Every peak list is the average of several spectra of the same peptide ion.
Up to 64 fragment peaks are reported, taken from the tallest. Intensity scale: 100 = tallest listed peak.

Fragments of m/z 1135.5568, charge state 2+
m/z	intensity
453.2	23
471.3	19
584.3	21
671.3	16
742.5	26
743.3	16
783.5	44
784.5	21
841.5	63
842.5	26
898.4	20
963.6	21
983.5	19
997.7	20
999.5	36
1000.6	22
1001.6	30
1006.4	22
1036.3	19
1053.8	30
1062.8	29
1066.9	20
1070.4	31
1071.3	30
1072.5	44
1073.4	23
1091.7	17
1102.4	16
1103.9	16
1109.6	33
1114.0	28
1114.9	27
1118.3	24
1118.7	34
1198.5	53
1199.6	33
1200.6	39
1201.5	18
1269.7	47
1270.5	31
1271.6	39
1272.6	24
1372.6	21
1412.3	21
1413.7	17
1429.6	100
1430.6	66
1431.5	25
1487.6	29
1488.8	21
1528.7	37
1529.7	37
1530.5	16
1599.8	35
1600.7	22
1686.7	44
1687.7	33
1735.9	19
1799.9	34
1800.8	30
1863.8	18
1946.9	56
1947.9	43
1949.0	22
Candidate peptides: {"HWFLSAVC[Carbamidomethyl]AAGATDTFQFLK": "firm"}
Molecular formula: C106H152N26O28S
Explained intensity: 75%
Cleavages seen: 16 of 19
Residues the ladder does not order: A10-G11, T15-F16, F18-L19
Assignments: 783.5 = y6 | 898.4 = y7 | 999.5 = y8 | 1070.4 = y9 | 1198.5 = y11 | 1269.7 = y12 | 1429.6 = y13 | 1528.7 = y14 | 1599.8 = y15 | 1686.7 = y16 | 1799.9 = y17 | 1946.9 = y18 | 1066.9 = y19++ | 471.3 = b3 | 584.3 = b4 | 671.3 = b5 | 742.5 = b6 | 841.5 = b7 | 1001.6 = b8 | 1072.5 = b9 | 1200.6 = b11 | 1271.6 = b12 | 1372.6 = b13 | 1487.6 = b14 | 1735.9 = b16 | 1863.8 = b17 | 1062.8 = b19++ | 453.2 = b3-H2O | 983.5 = b8-H2O | 784.5 = y6 isotope | 842.5 = b7 isotope | 1000.6 = y8 isotope | 1073.4 = b9 isotope | 1199.6 = y11 isotope | 1201.5 = b11 isotope | 1270.5 = y12 isotope | 1272.6 = b12 isotope | 1430.6 = y13 isotope | 1529.7 = y14 isotope | 1600.7 = y15 isotope | 1687.7 = y16 isotope | 1800.8 = y17 isotope | 1947.9 = y18 isotope

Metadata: The biological source of the sample is Gallus gallus. Method used for fragmentation: CID. Low-resolution MS/MS; allow 0.5 m/z on fragment masses.